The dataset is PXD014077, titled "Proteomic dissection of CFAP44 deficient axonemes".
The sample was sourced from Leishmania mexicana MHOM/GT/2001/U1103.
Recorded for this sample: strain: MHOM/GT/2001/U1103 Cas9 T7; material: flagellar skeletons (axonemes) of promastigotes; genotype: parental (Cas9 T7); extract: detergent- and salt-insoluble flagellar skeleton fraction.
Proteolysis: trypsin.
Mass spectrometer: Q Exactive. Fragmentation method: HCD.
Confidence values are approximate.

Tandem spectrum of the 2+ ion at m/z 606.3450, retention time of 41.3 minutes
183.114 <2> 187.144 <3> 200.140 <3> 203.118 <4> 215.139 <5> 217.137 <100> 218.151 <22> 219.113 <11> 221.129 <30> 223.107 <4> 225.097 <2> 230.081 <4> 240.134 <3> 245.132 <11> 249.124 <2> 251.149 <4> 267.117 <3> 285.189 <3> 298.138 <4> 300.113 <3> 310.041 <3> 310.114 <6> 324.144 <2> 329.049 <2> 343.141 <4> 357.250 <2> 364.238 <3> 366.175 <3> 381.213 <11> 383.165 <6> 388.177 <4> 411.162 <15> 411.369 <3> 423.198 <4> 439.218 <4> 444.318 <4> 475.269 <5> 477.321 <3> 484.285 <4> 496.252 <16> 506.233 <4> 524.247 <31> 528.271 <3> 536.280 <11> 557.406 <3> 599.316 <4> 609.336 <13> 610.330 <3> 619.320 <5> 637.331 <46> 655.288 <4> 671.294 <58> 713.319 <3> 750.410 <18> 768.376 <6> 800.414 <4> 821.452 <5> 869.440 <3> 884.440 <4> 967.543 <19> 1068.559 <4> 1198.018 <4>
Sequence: MITGDHLLIAK (probable)
Formula: C54H94N14O15S | Theoretical neutral mass: 1210.6744 Da | Explained intensity: 37% | Cleavages seen: 4 of 10 | Neutral mass: 1210.675 Da | Stretches of unproven order: M1-I2, T3-H6, A10-K11
Assignments: 218.151 y2; 444.318 y4; 557.406 y5; 967.543 y9; 484.285 y9 2+; 245.132 b2; 655.288 b6; 768.376 b7; 200.140 y2-H2O; 475.269 y9-H2O 2+; 217.137 a2; 310.114 int. GDH; 364.238 int. HLL; 366.175 int. DHL; 411.162 int. TGDH; 423.198 int. GDHL; 477.321 int. HLLI